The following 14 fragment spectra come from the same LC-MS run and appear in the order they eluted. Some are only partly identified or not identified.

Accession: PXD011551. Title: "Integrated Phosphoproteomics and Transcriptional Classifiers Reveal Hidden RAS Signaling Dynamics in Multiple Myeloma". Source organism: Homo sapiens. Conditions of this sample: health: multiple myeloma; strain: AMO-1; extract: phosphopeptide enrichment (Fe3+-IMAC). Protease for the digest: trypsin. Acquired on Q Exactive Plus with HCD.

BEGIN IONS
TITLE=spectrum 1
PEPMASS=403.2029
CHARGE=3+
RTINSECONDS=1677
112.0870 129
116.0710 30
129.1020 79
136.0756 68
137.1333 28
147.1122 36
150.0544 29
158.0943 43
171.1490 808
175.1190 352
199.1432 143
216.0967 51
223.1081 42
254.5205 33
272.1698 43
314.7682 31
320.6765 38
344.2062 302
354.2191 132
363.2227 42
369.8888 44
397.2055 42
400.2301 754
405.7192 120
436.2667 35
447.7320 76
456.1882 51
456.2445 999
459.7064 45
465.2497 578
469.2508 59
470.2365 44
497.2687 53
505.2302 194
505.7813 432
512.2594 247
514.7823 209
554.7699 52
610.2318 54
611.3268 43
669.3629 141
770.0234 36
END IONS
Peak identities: 175.1190 -> y1 +R; 400.2301 -> y4 +PGA; 505.2302 -> y9++; 554.7699 -> y10++ +V; 199.1432 -> b2 +VV; 158.0943 -> y1-NH3; 469.2508 -> y5-H3PO4; 405.7192 -> y8-H3PO4++; 456.2445 -> y9-H3PO4++; 505.7813 -> y10-H3PO4++; 171.1490 -> a2; 397.2055 -> precursor-H2O+++; 216.0967 -> internal TN; 112.0870 -> Imm-R-NH3
Putative IDs: {"VVTNARS[Phospho]PGAR": "strong"}
Matched intensity: 62%; Backbone bonds with an ion: 4 of 10; Measured neutral mass: 1206.587 Da; Stretches of unproven order: T3-S7, P8-A10

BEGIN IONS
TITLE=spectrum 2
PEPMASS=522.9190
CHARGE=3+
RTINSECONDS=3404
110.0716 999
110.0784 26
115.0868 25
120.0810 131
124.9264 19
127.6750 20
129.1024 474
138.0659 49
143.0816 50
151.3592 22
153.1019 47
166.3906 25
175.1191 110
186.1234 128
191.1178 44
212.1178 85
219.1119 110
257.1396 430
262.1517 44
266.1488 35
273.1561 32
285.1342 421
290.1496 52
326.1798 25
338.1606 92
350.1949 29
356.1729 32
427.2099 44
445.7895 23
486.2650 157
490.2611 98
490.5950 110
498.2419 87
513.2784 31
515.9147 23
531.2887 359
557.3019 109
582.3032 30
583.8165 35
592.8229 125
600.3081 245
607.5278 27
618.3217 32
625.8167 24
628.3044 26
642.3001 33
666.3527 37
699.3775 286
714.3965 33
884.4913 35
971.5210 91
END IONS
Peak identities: 175.1191 -> y1 +R; 262.1517 -> y2 +S; 531.2887 -> y5 +PTA; 266.1488 -> y5++; 285.1342 -> b2 +HF; 356.1729 -> b3 +A; 427.2099 -> b4 +A; 498.2419 -> b5 +A; 642.3001 -> b7 +SG; 513.2784 -> y5-H2O; 600.3081 -> y6-H3PO4; 699.3775 -> y7-H3PO4; 350.1949 -> y7-H3PO4++; 884.4913 -> y9-H3PO4; 971.5210 -> y10-H3PO4; 486.2650 -> y10-H3PO4++; 557.3019 -> y12-H3PO4++; 592.8229 -> y13-H3PO4++; 666.3527 -> y14-H3PO4++; 338.1606 -> b3-H2O; 257.1396 -> a2; 490.2611 -> precursor-H3PO4+++; 115.0868 -> internal AA-CO; 143.0816 -> internal AA; 186.1234 -> internal GK; 191.1178 -> internal FA-CO; 219.1119 -> internal FA; 273.1561 -> internal SGK; 290.1496 -> internal FAA; 110.0716 -> Imm-H; 120.0810 -> Imm-F; 490.5950 -> precursor-H3PO4+++ isotope
Putative IDs: {"HFAAASGKVS[Phospho]PTASR": "very strong"}
Matched intensity: 82%; Backbone bonds with an ion: 8 of 14; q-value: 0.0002; Measured neutral mass: 1565.735 Da; Stretches of unproven order: H1-F2, S6-G7, K8-S10, P11-A13

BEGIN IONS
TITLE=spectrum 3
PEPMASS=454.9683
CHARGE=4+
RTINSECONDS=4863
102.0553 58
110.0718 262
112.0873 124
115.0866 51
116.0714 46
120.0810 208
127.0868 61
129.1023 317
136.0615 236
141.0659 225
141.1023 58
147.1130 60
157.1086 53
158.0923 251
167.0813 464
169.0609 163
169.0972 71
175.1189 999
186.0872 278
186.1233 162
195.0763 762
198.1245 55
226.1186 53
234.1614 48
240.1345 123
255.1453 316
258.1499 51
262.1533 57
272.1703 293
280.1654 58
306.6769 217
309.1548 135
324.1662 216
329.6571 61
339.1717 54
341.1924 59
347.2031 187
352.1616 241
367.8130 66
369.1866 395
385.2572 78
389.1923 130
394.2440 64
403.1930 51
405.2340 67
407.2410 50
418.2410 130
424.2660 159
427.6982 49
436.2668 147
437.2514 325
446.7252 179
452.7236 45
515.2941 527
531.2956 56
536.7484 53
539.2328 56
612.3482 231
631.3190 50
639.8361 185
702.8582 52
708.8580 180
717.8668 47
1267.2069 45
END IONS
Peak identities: 175.1189 -> y1 +R; 347.2031 -> y3 +TA; 418.2410 -> y4 +A; 515.2941 -> y5 +P; 258.1499 -> y5++; 612.3482 -> y6 +P; 306.6769 -> y6++; 639.8361 -> y11++; 186.0872 -> b2 +AN; 157.1086 -> y1-H2O; 631.3190 -> y11-NH3++; 717.8668 -> y13-H3PO4++; 169.0609 -> b2-NH3; 158.0923 -> a2; 102.0553 -> Imm-E; 110.0718 -> Imm-H; 112.0873 -> Imm-R-NH3; 120.0810 -> Imm-F
Putative IDs: {"ANVSS[Phospho]PHREFPPATAR": "moderate", "ANVS[Phospho]SPHREFPPATAR": "very weak"}
Measured neutral mass: 1815.844 Da

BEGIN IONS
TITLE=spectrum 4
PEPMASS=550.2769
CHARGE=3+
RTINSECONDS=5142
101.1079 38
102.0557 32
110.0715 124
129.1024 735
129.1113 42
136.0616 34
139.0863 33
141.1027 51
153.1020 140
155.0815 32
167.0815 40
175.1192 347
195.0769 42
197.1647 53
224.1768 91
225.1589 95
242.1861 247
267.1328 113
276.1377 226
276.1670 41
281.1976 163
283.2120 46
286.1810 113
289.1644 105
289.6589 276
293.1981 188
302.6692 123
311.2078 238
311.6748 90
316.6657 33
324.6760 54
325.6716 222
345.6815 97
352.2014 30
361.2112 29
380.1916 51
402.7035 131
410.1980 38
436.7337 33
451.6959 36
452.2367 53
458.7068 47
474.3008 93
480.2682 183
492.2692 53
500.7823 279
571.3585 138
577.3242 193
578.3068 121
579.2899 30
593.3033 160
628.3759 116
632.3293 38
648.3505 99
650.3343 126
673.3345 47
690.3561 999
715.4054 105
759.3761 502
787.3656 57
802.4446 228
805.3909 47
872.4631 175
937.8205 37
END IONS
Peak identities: 175.1192 -> y1 +R; 474.3008 -> y4 +SVL; 571.3585 -> y5 +P; 286.1810 -> y5++; 628.3759 -> y6 +G; 715.4054 -> y7 +S; 802.4446 -> y8 +S; 276.1377 -> b5-H3PO4++; 650.3343 -> b6-H3PO4; 325.6716 -> b6-H3PO4++; 458.7068 -> b8-H2O++; 632.3293 -> b13-H3PO4++; 110.0715 -> Imm-H
Putative IDs: {"S[Phospho]RHTSVVSSGPSVLR": "weak", "SRHTS[Phospho]VVSSGPSVLR": "very weak", "SRHT[Phospho]SVVSSGPSVLR": "very weak"}
Measured neutral mass: 1647.809 Da

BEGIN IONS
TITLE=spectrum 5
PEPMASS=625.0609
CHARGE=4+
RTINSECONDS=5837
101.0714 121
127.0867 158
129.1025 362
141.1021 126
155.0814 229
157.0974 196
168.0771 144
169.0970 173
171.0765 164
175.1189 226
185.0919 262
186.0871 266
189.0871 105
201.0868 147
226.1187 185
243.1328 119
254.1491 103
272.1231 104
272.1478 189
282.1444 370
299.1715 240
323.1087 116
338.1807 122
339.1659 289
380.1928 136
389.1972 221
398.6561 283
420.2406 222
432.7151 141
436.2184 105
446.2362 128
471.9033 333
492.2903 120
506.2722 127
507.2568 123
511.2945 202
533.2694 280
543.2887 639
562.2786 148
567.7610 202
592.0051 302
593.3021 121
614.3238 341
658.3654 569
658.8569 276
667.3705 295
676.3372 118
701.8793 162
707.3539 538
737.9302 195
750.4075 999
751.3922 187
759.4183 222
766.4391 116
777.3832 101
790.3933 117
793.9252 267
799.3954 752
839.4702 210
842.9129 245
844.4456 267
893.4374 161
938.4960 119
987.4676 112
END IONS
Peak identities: 175.1189 -> y1 +R; 446.2362 -> y4 +PSS; 543.2887 -> y5 +P; 272.1478 -> y5++; 614.3238 -> y6 +A; 839.4702 -> y8 +PK; 420.2406 -> y8++; 707.3539 -> y13++; 471.9033 -> y13+++; 799.3954 -> y15++ +PS; 533.2694 -> y15+++; 842.9129 -> y16++ +S; 562.2786 -> y16+++; 893.4374 -> y17++ +T; 987.4676 -> y19++ +ST; 790.3933 -> y24+++; 186.0871 -> b2 +QG; 299.1715 -> b3 +L; 658.3654 -> y13-H3PO4++; 701.8793 -> y14-H3PO4++; 750.4075 -> y15-H3PO4++; 793.9252 -> y16-H3PO4++; 844.4456 -> y17-H3PO4++; 938.4960 -> y19-H3PO4++; 168.0771 -> b2-H2O; 282.1444 -> b3-NH3; 338.1807 -> b4-H2O; 339.1659 -> b4-NH3; 436.2184 -> b5-NH3; 506.2722 -> b6-H2O; 507.2568 -> b6-NH3; 593.3021 -> b7-H2O; 101.0714 -> a1; 127.0867 -> internal GP-CO; 141.1021 -> internal PA-CO; 155.0814 -> internal GP; 157.0974 -> internal SP-CO; 169.0970 -> internal PA; 171.0765 -> internal ST-H2O; 185.0919 -> internal SP; 189.0871 -> internal ST; 226.1187 -> internal GPA; 272.1231 -> internal SPS
Putative IDs: {"QGLGPASTTSPSPGPRS[Phospho]PKAPPSSR": "strong"}
Matched intensity: 73%; Backbone bonds with an ion: 13 of 24; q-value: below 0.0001; Measured neutral mass: 2496.214 Da; Stretches of unproven order: G4-A6, S7-T8, P11-S12, P13-S17, P18-K19, P22-S24

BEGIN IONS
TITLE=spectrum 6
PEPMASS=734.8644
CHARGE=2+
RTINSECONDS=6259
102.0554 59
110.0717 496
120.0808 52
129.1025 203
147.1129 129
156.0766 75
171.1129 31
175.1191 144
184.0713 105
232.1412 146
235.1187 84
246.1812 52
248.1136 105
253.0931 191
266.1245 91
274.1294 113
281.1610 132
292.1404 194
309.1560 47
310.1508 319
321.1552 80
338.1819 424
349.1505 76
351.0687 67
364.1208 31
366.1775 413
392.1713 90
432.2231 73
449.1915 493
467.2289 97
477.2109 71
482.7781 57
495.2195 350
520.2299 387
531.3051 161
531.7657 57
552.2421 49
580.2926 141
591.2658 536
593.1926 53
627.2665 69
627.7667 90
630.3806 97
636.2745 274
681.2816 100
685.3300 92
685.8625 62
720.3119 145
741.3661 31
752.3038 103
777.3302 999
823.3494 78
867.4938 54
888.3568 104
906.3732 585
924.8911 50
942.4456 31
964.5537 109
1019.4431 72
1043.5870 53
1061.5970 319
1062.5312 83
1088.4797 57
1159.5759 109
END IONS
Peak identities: 147.1129 -> y1 +K; 246.1812 -> y2 +V; 630.3806 -> y6; 1062.5312 -> y10; 531.7657 -> y10++; 1159.5759 -> y11 +P; 580.2926 -> y11++; 310.1508 -> b3 +ATH; 129.1025 -> y1-H2O; 867.4938 -> y9-H3PO4; 964.5537 -> y10-H3PO4; 482.7781 -> y10-H3PO4++; 1061.5970 -> y11-H3PO4; 531.3051 -> y11-H3PO4++; 292.1404 -> b3-H2O; 741.3661 -> b8-H3PO4; 110.0717 -> Imm-H
Putative IDs: {"ATHPPPAS[Phospho]PSSLVK": "strong"}
Matched intensity: 26%; Backbone bonds with an ion: 5 of 13; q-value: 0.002; Measured neutral mass: 1467.714 Da; Stretches of unproven order: A1-H3, P5-S8, P9-L12

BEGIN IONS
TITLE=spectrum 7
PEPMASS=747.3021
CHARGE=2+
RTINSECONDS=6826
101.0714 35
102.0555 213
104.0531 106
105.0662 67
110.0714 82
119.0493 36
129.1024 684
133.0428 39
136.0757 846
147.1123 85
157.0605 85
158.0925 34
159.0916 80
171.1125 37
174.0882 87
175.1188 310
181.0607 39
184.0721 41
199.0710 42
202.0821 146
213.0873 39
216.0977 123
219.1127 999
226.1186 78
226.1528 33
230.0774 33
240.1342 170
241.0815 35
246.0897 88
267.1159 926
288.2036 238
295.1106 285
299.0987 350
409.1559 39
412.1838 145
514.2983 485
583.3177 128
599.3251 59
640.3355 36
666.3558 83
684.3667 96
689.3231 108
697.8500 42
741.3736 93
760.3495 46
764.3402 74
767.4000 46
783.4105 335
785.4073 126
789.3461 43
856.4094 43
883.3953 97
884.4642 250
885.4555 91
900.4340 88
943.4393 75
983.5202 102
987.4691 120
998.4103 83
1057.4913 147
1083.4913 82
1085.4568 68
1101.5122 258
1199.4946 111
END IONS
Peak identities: 175.1188 -> y1 +R; 288.2036 -> y2 +L; 514.2983 -> y4 +PE; 883.3953 -> y7 +TTS[Phospho]; 998.4103 -> y8 +D; 1085.4568 -> y9 +S; 1199.4946 -> y10 +N; 295.1106 -> b2 +YM; 409.1559 -> b3 +N; 158.0925 -> y1-NH3; 583.3177 -> y5-H3PO4; 684.3667 -> y6-H3PO4; 764.3402 -> y6-H2O; 785.4073 -> y7-H3PO4; 900.4340 -> y8-H3PO4; 987.4691 -> y9-H3PO4; 1101.5122 -> y10-H3PO4; 267.1159 -> a2; 174.0882 -> internal NS-CO; 184.0721 -> internal NS-H2O; 202.0821 -> internal NS; 246.0897 -> internal MN; 102.0555 -> Imm-E; 104.0531 -> Imm-M; 136.0757 -> Imm-Y
Putative IDs: {"YMNSDTTS[Phospho]PELR": "very strong"}
Matched intensity: 50%; Backbone bonds with an ion: 7 of 11; Measured neutral mass: 1492.590 Da; Stretches of unproven order: Y1-M2, T6-S8, P9-E10

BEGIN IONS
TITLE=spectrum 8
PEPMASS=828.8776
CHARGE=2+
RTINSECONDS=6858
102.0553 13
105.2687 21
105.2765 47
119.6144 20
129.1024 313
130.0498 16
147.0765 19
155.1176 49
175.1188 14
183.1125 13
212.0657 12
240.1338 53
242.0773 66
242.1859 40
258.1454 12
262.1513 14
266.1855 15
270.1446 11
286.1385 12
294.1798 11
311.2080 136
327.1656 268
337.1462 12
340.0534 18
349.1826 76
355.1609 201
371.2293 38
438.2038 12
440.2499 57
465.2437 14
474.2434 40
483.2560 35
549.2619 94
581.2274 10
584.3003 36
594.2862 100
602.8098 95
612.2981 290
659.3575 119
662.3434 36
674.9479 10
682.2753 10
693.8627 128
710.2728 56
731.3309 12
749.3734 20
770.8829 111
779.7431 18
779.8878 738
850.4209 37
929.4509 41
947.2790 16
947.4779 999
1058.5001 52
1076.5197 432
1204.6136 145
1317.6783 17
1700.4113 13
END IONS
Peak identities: 175.1188 -> y1 +R; 262.1513 -> y2 +S; 349.1826 -> y3 +S; 549.2619 -> y5 +AE; 662.3434 -> y6 +I; 749.3734 -> y7 +S; 850.4209 -> y8 +T; 947.4779 -> y9 +P; 474.2434 -> y9++; 1076.5197 -> y10 +E; 1204.6136 -> y11 +K; 602.8098 -> y11++; 659.3575 -> y12++ +L; 340.0534 -> b3 +GDS[Phospho]; 581.2274 -> b5 +LK; 710.2728 -> b6 +E; 465.2437 -> y9-H2O++; 1058.5001 -> y10-H2O; 693.8627 -> y13-H3PO4++; 242.0773 -> b3-H3PO4; 355.1609 -> b4-H3PO4; 483.2560 -> b5-H3PO4; 612.2981 -> b6-H3PO4; 682.2753 -> a6; 779.8878 -> precursor-H3PO4++; 240.1338 -> internal KE-H2O; 242.1859 -> internal LK; 258.1454 -> internal KE; 286.1385 -> internal PTS; 371.2293 -> internal LKE; 102.0553 -> Imm-E
Putative IDs: {"GDS[Phospho]LKEPTSIAESSR": "very strong"}
Matched intensity: 74%; Backbone bonds with an ion: 11 of 14; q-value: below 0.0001; Measured neutral mass: 1655.741 Da; Stretches of unproven order: G1-S3, A11-E12

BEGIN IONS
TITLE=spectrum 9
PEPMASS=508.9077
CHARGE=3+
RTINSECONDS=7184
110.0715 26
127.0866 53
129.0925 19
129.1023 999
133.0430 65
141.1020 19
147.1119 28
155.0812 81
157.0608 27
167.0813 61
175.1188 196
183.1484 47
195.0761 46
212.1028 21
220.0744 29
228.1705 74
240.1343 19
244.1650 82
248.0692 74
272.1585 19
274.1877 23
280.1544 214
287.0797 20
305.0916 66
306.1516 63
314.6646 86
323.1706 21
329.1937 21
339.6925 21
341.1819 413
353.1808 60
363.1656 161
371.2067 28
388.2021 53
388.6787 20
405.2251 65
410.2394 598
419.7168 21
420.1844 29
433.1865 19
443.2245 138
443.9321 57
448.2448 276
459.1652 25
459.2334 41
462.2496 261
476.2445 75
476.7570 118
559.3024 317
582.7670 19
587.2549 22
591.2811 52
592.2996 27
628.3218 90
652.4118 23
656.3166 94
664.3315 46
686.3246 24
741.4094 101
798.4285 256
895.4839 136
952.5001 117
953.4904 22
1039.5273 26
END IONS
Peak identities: 175.1188 -> y1 +R; 274.1877 -> y2 +V; 405.2251 -> y3 +M; 462.2496 -> y4 +G; 559.3024 -> y5 +P; 280.1544 -> y5++; 433.1865 -> y12+++; 228.1705 -> b2 +VK; 388.2021 -> b3 +C[Carbamidomethyl]; 686.3246 -> b7; 628.3218 -> y6-H3PO4; 314.6646 -> y6-H3PO4++; 741.4094 -> y7-H3PO4; 371.2067 -> y7-H3PO4++; 798.4285 -> y8-H3PO4; 895.4839 -> y9-H3PO4; 448.2448 -> y9-H3PO4++; 952.5001 -> y10-H3PO4; 476.7570 -> y10-H3PO4++; 1039.5273 -> y11-H3PO4; 664.3315 -> y13-H3PO4++; 306.1516 -> b6-H2O++; 476.2445 -> precursor-H3PO4+++; 127.0866 -> internal GP-CO; 155.0812 -> internal GP; 212.1028 -> internal GPG; 220.0744 -> internal C[Carbamidomethyl]S-CO; 248.0692 -> internal C[Carbamidomethyl]S; 287.0797 -> internal C[Carbamidomethyl]SG-H2O; 305.0916 -> internal C[Carbamidomethyl]SG; 133.0430 -> Imm-C(cam)
Putative IDs: {"VKC[Carbamidomethyl]SGPGLS[Phospho]PGMVR": "very strong"}
Matched intensity: 48%; Backbone bonds with an ion: 8 of 13; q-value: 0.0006; Measured neutral mass: 1523.701 Da; Stretches of unproven order: V1-K2, S4-G7, L8-S9

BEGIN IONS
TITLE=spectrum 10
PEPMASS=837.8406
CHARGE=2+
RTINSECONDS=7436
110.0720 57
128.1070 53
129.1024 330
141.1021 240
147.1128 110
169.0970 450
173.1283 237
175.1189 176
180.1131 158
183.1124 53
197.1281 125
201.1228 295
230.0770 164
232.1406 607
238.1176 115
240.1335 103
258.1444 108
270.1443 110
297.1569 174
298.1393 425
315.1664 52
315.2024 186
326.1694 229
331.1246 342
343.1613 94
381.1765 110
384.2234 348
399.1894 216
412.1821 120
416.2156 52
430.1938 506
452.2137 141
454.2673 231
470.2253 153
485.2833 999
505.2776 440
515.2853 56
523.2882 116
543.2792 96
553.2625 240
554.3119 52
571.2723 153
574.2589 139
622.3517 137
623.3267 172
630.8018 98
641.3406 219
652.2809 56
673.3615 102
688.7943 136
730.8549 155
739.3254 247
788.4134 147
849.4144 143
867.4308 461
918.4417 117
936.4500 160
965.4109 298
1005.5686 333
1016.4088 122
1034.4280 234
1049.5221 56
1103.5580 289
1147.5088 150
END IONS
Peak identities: 175.1189 -> y1 +R; 232.1406 -> y2 +G; 485.2833 -> y5 +PGV; 652.2809 -> y6 +S[Phospho]; 965.4109 -> y9 +PES; 201.1228 -> b2 +VT; 315.1664 -> b3 +N; 430.1938 -> b4 +D; 543.2792 -> b5 +I; 641.3406 -> y7-H3PO4; 867.4308 -> y9-H3PO4; 1034.4280 -> y10-H3PO4; 1147.5088 -> y11-H3PO4; 574.2589 -> y11-H3PO4++; 688.7943 -> y13-H3PO4++; 183.1124 -> b2-H2O; 297.1569 -> b3-H2O; 298.1393 -> b3-NH3; 412.1821 -> b4-H2O; 173.1283 -> a2; 515.2853 -> a5; 230.0770 -> internal ND; 331.1246 -> internal TND; 343.1613 -> internal NDI
Putative IDs: {"VTNDIS[Phospho]PESS[Phospho]PGVGR": "very strong"}
Matched intensity: 47%; Backbone bonds with an ion: 9 of 14; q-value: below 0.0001; Measured neutral mass: 1673.667 Da; Stretches of unproven order: V1-T2, P7-S9, P11-V13

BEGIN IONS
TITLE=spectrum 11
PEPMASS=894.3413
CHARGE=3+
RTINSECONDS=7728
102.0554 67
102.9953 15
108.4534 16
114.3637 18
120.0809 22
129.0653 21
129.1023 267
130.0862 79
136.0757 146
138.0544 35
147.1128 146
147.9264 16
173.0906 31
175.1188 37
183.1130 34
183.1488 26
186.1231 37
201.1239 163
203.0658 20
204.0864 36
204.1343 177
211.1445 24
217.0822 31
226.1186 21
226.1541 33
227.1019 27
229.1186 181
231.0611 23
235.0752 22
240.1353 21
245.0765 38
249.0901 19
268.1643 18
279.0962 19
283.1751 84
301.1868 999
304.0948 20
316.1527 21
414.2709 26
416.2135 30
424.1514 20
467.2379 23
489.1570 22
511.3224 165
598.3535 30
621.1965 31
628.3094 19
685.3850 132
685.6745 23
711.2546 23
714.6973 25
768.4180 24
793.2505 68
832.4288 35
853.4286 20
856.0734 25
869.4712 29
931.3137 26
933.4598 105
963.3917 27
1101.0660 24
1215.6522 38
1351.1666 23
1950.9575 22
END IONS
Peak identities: 147.1128 -> y1 +K; 204.1343 -> y2 +G; 301.1868 -> y3 +P; 414.2709 -> y4 +L; 511.3224 -> y5 +P; 598.3535 -> y6 +S; 685.3850 -> y7 +S; 832.4288 -> y8 +M[Oxidation]; 933.4598 -> y9 +T; 467.2379 -> y9++; 229.1186 -> b2 +LD; 316.1527 -> b3 +S; 793.2505 -> b13++; 129.1023 -> y1-H2O; 130.0862 -> y1-NH3; 186.1231 -> y2-H2O; 283.1751 -> y3-H2O; 869.4712 -> y9-CH4SO; 201.1239 -> a2; 183.1488 -> internal PL-CO; 203.0658 -> internal DS; 211.1445 -> internal PL; 217.0822 -> internal SE; 235.0752 -> internal M[Oxidation]S; 245.0765 -> internal ED; 249.0901 -> internal TM[Oxidation]; 268.1643 -> internal LPG; 279.0962 -> internal DY; 102.0554 -> Imm-E; 136.0757 -> Imm-Y
Putative IDs: {"LDSSEM[Oxidation]DHS[Phospho]ENEDYTM[Oxidation]SSPLPGK": "weak", "LDSS[Phospho]EM[Oxidation]DHSENEDYTM[Oxidation]SSPLPGK": "weak", "LDS[Phospho]SEM[Oxidation]DHSENEDYTM[Oxidation]SSPLPGK": "very weak"}
Measured neutral mass: 2680.002 Da

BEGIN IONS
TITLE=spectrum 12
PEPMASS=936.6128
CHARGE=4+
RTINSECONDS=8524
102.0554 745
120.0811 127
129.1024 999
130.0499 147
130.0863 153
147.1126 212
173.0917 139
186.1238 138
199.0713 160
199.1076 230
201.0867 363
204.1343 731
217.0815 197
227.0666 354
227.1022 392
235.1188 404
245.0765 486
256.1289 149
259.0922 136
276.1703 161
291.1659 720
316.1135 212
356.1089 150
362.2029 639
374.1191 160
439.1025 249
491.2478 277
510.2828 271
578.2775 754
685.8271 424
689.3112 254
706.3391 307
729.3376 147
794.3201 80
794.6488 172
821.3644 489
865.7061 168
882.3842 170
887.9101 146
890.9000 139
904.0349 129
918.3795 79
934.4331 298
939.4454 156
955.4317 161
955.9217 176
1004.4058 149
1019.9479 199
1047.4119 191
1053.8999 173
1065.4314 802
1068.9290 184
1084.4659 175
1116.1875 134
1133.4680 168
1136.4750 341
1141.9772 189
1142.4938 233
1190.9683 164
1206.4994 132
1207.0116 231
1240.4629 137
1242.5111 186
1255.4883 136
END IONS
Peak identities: 147.1126 -> y1 +K; 204.1343 -> y2 +G; 291.1659 -> y3 +S; 362.2029 -> y4 +A; 491.2478 -> y5 +E; 578.2775 -> y6 +S; 706.3391 -> y7 +Q; 821.3644 -> y8 +D; 1065.4314 -> y10 +ED; 1136.4750 -> y11 +A; 276.1703 -> b2 +FK; 510.2828 -> b4 +PH; 939.4454 -> b8; 129.1024 -> y1-H2O; 130.0863 -> y1-NH3; 186.1238 -> y2-H2O; 173.0917 -> y4-NH3++; 689.3112 -> y7-NH3; 918.3795 -> y9-H2O; 1047.4119 -> y10-H2O; 882.3842 -> b15-H3PO4++; 1133.4680 -> b19-H3PO4++; 1190.9683 -> b20-H3PO4++; 1255.4883 -> b21-H3PO4++; 199.0713 -> internal SE-H2O; 201.0867 -> internal EA; 217.0815 -> internal SE; 227.0666 -> internal ED-H2O; 235.1188 -> internal PH; 245.0765 -> internal ED; 259.0922 -> internal EE; 316.1135 -> internal DEA; 356.1089 -> internal EDE-H2O; 374.1191 -> internal EDE; 102.0554 -> Imm-E; 120.0811 -> Imm-F
Putative IDs: {"FKPHPSNMMS[Phospho]KLS[Phospho]SEDEEEDEAEDDQSEASGK": "weak", "FKPHPSNMMS[Phospho]KLSS[Phospho]EDEEEDEAEDDQSEASGK": "very weak", "FKPHPSNMMSKLS[Phospho]S[Phospho]EDEEEDEAEDDQSEASGK": "very weak", "FKPHPS[Phospho]NMMS[Phospho]KLSSEDEEEDEAEDDQSEASGK": "very weak"}
Measured neutral mass: 3742.422 Da

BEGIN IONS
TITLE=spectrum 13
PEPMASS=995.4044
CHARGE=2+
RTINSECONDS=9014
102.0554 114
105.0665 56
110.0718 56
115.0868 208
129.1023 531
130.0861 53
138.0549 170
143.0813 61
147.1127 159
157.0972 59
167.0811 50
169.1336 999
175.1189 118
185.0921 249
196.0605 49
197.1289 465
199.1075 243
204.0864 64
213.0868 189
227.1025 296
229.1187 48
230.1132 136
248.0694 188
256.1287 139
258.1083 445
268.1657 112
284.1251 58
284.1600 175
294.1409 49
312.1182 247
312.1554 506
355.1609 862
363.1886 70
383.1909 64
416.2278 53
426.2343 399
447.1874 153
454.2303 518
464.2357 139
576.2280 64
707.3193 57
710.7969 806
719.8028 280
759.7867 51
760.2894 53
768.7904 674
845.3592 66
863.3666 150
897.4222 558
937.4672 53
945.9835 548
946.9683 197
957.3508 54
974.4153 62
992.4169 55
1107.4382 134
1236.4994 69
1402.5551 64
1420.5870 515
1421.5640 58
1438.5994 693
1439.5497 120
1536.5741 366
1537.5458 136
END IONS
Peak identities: 147.1127 -> y1 +K; 363.1886 -> y3 +SE; 464.2357 -> y4 +T; 707.3193 -> y6 +QD; 1536.5741 -> y13; 768.7904 -> y13++; 143.0813 -> b2 +AA; 258.1083 -> b3 +D; 355.1609 -> b4 +P; 454.2303 -> b5 +V; 129.1023 -> y1-H2O; 130.0861 -> y1-NH3; 863.3666 -> y8-H3PO4; 992.4169 -> y9-H3PO4; 1107.4382 -> y10-H3PO4; 1438.5994 -> y13-H3PO4; 719.8028 -> y13-H3PO4++; 759.7867 -> y13-H2O++; 115.0868 -> a2; 230.1132 -> a3; 426.2343 -> a5; 284.1251 -> internal ADP; 284.1600 -> internal VPS; 312.1554 -> internal DPV; 383.1909 -> internal ADPV; 447.1874 -> internal PSFD; 576.2280 -> internal PSFDE; 102.0554 -> Imm-E; 760.2894 -> y13-H2O++ isotope
Putative IDs: {"AADPVPSFDESS[Phospho]QDTSEK": "weak", "AADPVPSFDES[Phospho]SQDTSEK": "weak"}
Measured neutral mass: 1988.794 Da

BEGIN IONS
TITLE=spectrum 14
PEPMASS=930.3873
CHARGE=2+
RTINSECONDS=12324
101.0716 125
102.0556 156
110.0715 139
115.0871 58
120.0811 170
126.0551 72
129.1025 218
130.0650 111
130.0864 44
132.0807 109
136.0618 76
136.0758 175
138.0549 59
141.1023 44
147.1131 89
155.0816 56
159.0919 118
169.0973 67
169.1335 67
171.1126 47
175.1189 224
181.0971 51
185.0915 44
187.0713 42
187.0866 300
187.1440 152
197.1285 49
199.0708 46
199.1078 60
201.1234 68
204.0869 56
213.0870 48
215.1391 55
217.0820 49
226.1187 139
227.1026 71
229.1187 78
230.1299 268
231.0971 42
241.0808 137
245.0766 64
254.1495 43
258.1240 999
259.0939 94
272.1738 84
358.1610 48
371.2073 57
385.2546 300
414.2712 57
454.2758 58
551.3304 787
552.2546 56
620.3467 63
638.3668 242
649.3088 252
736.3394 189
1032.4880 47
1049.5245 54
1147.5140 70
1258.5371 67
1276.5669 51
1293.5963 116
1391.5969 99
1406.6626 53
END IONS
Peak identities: 175.1189 -> y1 +R; 385.2546 -> y3 +PL; 552.2546 -> y4 +S[Phospho]; 649.3088 -> y5 +P; 736.3394 -> y6 +S; 258.1240 -> b2 +AW; 371.2073 -> b3 +L; 454.2758 -> y4-H3PO4; 551.3304 -> y5-H3PO4; 638.3668 -> y6-H3PO4; 1032.4880 -> y9-H3PO4; 1147.5140 -> y10-H3PO4; 1276.5669 -> y11-H3PO4; 1391.5969 -> y12-H3PO4; 230.1299 -> a2; 185.0915 -> internal SP; 201.1234 -> internal LS; 217.0820 -> internal DE-CO; 229.1187 -> internal LD; 245.0766 -> internal DE; 358.1610 -> internal LDE; 102.0556 -> Imm-E; 159.0919 -> Imm-W
Putative IDs: {"AWLDEDS[Phospho]NLSPS[Phospho]PLR": "very strong"}
Matched intensity: 55%; Backbone bonds with an ion: 7 of 14; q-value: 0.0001; Measured neutral mass: 1858.760 Da; Stretches of unproven order: A1-W2, D4-L9, P13-L14